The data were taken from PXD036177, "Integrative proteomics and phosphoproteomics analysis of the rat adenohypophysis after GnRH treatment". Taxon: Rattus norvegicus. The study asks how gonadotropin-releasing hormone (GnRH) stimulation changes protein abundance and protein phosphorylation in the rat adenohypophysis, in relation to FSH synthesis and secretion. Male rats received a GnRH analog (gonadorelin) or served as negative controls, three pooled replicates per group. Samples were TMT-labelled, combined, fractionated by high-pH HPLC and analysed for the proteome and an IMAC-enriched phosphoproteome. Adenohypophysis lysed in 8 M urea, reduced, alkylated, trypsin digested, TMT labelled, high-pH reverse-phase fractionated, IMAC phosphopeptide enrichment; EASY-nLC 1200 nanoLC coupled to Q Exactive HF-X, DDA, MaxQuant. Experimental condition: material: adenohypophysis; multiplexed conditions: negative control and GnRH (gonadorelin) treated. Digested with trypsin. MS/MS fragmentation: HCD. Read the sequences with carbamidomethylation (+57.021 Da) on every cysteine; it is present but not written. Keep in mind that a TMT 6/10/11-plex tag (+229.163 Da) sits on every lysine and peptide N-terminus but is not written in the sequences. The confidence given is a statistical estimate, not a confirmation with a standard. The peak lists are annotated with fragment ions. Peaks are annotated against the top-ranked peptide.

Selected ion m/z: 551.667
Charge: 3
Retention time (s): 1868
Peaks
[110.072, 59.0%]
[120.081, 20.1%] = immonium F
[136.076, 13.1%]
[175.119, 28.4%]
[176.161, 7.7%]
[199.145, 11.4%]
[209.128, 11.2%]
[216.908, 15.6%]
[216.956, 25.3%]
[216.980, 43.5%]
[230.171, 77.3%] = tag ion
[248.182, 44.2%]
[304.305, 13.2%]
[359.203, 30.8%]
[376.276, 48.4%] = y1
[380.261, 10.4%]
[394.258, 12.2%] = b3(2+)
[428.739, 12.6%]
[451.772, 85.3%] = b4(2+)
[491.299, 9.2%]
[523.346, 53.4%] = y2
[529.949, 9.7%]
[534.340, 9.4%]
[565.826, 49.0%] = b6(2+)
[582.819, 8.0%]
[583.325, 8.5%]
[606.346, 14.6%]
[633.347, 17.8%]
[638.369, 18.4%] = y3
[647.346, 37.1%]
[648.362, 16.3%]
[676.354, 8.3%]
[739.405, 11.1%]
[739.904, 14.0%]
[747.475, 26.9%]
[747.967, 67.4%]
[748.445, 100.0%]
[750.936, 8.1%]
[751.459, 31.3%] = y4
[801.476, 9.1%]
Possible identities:
  KAEDIDFK: 99%
Modified residues: only the fixed ones | Cleavages seen: 5 of 7